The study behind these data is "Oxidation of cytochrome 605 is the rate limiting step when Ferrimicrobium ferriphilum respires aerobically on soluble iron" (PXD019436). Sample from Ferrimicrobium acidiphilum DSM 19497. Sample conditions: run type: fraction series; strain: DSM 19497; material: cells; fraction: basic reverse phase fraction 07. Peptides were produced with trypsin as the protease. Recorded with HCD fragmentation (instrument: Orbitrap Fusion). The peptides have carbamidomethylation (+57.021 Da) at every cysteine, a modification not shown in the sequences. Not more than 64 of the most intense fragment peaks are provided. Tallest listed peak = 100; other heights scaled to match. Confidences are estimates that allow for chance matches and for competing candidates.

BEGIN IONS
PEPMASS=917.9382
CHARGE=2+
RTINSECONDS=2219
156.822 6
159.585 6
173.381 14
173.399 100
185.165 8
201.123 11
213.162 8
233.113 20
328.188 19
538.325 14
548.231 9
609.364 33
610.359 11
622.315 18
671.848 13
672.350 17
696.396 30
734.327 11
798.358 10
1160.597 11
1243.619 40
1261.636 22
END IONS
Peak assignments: none made
Suggested sequence: unknown
Neutral mass: 1833.862 Da